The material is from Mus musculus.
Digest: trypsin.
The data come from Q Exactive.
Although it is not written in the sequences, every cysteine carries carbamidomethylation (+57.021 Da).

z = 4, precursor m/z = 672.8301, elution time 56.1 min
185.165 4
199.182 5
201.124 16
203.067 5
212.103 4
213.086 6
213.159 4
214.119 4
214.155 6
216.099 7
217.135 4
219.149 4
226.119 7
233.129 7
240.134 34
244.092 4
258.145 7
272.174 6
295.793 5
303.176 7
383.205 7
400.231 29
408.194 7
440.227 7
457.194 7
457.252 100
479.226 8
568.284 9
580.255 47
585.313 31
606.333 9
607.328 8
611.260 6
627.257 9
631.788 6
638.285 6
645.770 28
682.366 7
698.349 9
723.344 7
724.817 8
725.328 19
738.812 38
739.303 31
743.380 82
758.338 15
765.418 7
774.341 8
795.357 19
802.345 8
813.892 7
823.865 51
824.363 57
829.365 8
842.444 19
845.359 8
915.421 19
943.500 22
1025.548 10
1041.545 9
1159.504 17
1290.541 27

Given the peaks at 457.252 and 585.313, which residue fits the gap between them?
Between the peaks lies a gap of 128.061, matching glutamine (Q), for which the residue mass is 128.059.

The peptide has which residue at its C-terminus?
R, that is, arginine.

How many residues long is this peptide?
25 residues.

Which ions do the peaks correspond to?
- 303.18: y3
- 400.23: y4
- 457.25: y5
- 585.31: y6
- 743.38: y8
- 842.44: y9
- 943.50: y10
- 203.07: b2
- 802.35: b7
- 915.42: b8
- 1159.50: b10
- 580.26: b10^2+
- 1290.54: b11
- 645.77: b11^2+
- 738.81: b12^2+
- 795.36: b13^2+
- 823.87: b14^2+
- 383.21: y4-NH3
- 440.23: y5-NH3
- 568.28: y6-NH3
- 1025.55: y11-NH3
- 813.89: y16-H2O^2+
- 201.12: internal VT
- 213.09: internal DP
- 216.10: internal SQ
- 226.12: internal GPA
- 240.13: internal GVT-H2O
- 258.15: internal GVT
- 824.36: b14^2+ isotope

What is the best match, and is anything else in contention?
SDPDHHIIEDMWLGVTVASQGPAGR (very high)

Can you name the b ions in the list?
b2, b7, b8, b10, b11, b12, b13 and b14.

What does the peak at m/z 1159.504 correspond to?
Ion: b10. m/z: 1159.504. Corresponds to the first 10 residues (SDPDHHIIED), charge 1+.